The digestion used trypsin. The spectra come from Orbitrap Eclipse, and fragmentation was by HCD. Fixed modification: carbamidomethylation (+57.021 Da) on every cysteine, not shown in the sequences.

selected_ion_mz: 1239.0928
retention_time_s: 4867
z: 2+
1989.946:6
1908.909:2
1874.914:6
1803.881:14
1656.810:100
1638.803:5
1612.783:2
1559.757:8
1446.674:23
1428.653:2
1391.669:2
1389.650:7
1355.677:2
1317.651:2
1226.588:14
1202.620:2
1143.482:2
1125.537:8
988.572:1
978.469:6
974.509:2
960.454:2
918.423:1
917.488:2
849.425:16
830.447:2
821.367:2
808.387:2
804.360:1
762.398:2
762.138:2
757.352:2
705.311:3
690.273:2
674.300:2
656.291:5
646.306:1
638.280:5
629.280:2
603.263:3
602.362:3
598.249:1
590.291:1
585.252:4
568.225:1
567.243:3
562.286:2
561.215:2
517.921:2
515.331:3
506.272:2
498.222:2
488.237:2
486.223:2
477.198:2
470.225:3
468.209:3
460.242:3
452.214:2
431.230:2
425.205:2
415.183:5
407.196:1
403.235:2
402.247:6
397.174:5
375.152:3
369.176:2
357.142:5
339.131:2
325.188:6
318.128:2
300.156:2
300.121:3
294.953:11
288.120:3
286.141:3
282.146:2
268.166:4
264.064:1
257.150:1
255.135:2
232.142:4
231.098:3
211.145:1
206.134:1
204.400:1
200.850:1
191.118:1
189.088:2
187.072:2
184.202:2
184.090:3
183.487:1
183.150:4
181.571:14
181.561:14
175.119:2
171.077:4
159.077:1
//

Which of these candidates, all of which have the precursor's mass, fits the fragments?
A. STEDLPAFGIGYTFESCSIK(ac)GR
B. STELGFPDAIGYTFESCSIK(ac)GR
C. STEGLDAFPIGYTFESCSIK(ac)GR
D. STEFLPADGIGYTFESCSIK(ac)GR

The answer is C. The counts of b and y ions that match are 16 for A, 18 for B, 25 for C and 16 for D.

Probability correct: 0.99
Identified fragments: 159.077 (internal EG-CO) | 171.077 (b2-H2O) | 175.119 (y1) | 183.150 (internal PI-CO) | 187.072 (internal EG) | 189.088 (b2) | 211.145 (internal PI) | 231.098 (internal TE) | 232.142 (y2) | 268.166 (internal PIG) | 282.146 (internal EGL-H2O) | 286.141 (internal GLD) | 288.120 (internal TEG) | 300.121 (b3-H2O) | 300.156 (internal EGL) | 318.128 (b3) | 357.142 (b4-H2O) | 375.152 (b4) | 402.247 (y3) | 415.183 (internal EGLD) | 431.230 (internal PIGY) | 460.242 (a5) | 470.225 (b5-H2O) | 488.237 (b5) | 515.331 (y4) | 585.252 (b6-H2O) | 602.362 (y5) | 603.263 (b6) | 646.306 (a7) | 656.291 (b7-H2O) | 674.300 (b7) | 762.398 (y6) | 821.367 (b8) | 849.425 (y7) | 918.423 (b9) | 960.454 (y8-H2O) | 978.469 (y8) | 1125.537 (y9) | 1226.588 (y10) | 1389.650 (y11) | 1428.653 (y12-H2O) | 1446.674 (y12) | 1559.757 (y13) | 1638.803 (y14-H2O) | 1656.810 (y14) | 1803.881 (y15) | 1874.914 (y16) | 1989.946 (y17)